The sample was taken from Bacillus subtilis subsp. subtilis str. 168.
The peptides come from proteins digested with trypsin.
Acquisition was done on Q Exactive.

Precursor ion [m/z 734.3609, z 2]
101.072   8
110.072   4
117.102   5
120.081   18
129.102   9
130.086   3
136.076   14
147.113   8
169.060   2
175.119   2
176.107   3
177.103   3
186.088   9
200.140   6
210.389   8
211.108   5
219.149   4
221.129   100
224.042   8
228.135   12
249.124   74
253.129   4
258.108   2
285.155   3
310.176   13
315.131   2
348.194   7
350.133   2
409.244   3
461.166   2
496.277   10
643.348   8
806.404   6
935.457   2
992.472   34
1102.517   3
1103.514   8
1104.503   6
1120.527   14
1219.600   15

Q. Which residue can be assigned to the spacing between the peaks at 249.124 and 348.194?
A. Delta = 99.070; match: valine (V) (residue mass 99.068).

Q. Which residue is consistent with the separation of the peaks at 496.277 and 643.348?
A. The interval measures 147.071 and matches phenylalanine (F), residue mass 147.068.

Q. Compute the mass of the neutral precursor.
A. The expression (m/z − 1.00728) × 2 evaluates to 1466.707 Da.

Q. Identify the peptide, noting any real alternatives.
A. TFVQGEYFSVYK (confidence 99%)

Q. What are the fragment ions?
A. 101.07 [immonium Q], 120.08 [immonium F], 129.10 [y1-H2O], 130.09 [y1-NH3], 136.08 [immonium Y], 147.11 [y1], 186.09 [QG internal], 200.14 [VQ-CO internal], 221.13 [a2], 228.14 [VQ internal], 249.12 [b2], 285.16 [VQG internal], 310.18 [y2], 315.13 [QGE internal], 348.19 [b3], 350.13 [GEY internal], 409.24 [y3], 496.28 [y4], 643.35 [y5], 806.40 [y6], 935.46 [y7], 992.47 [y8], 1102.52 [y9-H2O], 1103.51 [y9-NH3], 1120.53 [y9], 1219.60 [y10]